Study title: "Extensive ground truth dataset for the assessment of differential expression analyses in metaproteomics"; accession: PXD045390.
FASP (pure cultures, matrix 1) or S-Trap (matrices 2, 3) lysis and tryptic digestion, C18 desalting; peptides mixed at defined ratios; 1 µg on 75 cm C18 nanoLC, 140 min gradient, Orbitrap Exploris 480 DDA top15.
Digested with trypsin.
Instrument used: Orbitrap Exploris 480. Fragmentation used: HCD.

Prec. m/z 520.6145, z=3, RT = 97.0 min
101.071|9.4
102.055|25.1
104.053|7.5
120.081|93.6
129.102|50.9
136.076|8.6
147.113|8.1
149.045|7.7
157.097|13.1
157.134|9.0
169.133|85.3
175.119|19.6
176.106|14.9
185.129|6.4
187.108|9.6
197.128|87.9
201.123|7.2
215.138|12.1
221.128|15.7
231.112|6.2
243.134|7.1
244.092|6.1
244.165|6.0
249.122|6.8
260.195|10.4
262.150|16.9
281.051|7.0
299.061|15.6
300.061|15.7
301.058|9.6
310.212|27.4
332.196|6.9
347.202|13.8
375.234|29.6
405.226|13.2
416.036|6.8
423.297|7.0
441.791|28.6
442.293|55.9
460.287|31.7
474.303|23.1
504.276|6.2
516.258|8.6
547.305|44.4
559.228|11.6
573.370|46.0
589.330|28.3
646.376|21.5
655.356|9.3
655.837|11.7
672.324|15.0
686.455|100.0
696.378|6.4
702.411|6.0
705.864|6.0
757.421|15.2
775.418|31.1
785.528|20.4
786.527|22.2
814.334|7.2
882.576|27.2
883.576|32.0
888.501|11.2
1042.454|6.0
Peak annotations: 147.113 y1 +K, 260.195 y2 +I, 547.305 y5 +GTE, 646.376 y6 +V, 775.418 y7 +E, 888.501 y8 +L, 187.108 b2 +VS, 559.228 b5 +EDQ, 672.324 b6 +L, 129.102 y1-H2O, 757.421 y7-H2O, 101.071 immonium Q, 102.055 immonium E
ID: VSEDQLLEVGTEIK, probability 0.90
Mods: none | Chemical formula: C67H114N16O26 | Precursor error: +8.1 ppm | Explained intensity: 20% | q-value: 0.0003 | Species: Rhizobium johnstonii | Observed mass: 1558.822 Da | Residues the ladder does not order: V1-S2, E3-Q5, G10-E12
Probable second peptide in the scan: GVPVLILTAR [z=2] - 157.097 b2, 175.119 y1, 347.202 y3, 460.287 y4, 573.370 y5, 686.455 y6, 785.528 y7, 882.576 y8